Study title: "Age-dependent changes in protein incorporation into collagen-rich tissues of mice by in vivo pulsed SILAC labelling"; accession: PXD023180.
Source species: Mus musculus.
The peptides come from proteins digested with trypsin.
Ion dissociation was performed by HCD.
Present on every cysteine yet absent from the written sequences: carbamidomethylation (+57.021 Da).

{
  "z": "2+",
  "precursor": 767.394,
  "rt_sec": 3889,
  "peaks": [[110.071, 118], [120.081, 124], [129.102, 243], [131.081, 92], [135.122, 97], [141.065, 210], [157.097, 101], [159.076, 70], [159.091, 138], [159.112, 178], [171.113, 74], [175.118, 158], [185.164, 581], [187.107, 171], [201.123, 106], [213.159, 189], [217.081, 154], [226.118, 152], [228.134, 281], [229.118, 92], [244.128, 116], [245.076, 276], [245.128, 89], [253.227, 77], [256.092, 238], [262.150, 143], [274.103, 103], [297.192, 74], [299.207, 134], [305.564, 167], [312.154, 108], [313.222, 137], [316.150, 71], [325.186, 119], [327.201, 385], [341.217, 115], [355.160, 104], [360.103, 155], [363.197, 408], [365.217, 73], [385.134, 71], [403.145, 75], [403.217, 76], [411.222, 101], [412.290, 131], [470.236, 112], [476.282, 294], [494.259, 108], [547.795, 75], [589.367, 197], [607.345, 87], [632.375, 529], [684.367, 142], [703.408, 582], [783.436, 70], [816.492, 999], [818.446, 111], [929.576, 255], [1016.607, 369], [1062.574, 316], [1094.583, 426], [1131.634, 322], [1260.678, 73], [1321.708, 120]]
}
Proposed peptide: GTDEDSILNLLTSR (confidence 99%)
Modified residues: none; Molecular formula: C63H108N18O26; Monoisotopic mass: 1532.7682 Da; Share of listed intensity explained: 41%; Cleavages seen: 12 of 13; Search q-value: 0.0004; Specificity: one end was not made by the enzyme; Order not shown by the fragments: G1-T2
Peak identities: a2+ (131.081), b2-H2O+ (141.065), b2+ (159.076), y1+ (175.118), b3-H2O+ (256.092), y2+ (262.150), b3+ (274.103), internal DSI (316.150), internal ILN (341.217), internal DED (360.103), y3+ (363.197), b4-H2O+ (385.134), b4+ (403.145), y4+ (476.282), y5+ (589.367), y6+ (703.408), y7+ (816.492), y8+ (929.576), y9+ (1016.607), y10+ (1131.634), y11+ (1260.678)